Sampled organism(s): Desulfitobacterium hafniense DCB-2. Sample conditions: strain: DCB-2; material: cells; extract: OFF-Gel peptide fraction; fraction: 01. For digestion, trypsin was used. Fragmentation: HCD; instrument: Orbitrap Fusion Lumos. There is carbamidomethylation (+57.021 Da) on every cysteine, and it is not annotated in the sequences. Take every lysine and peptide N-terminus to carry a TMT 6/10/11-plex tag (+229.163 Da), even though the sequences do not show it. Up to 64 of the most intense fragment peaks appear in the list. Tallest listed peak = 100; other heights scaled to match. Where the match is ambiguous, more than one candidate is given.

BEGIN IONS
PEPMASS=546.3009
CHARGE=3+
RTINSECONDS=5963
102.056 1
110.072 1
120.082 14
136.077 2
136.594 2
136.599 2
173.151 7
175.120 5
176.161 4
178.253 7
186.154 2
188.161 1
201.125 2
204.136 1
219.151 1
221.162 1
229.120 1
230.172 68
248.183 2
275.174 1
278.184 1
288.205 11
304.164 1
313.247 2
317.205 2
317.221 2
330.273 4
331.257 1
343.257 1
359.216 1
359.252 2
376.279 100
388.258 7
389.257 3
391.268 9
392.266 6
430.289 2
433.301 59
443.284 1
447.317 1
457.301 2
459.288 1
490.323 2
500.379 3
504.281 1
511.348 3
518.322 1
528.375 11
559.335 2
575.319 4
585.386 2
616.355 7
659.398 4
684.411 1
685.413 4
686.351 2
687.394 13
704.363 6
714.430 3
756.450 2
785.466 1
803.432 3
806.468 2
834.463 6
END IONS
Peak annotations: 175.120 y(1)+ +R, 288.205 y(2)+ +L, 504.281 y(4)+ +TD, 575.319 y(5)+ +A, 704.363 y(6)+ +E, 803.432 y(7)+ +V, 317.205 b(1)+ +S, 430.289 b(2)+ +L, 559.335 b(3)+ +E, 616.355 b(4)+ +G, 687.394 b(5)+ +A, 834.463 b(6)+ +F, 686.351 y(6)-H2O+, 659.398 a(5)+, 806.468 a(6)+, 102.056 Imm-E, 120.082 Imm-F, 230.172 cleaved tag
Sequences that fit:
- SLEGAFVEATDLR, 99%
Elemental formula: C69[13C]4H118N17[15N]O24
Calculated monoisotopic mass: 1635.8671 Da
Explained intensity: 35%
Bonds covered: 11 of 12
Order not shown by the fragments: T10-D11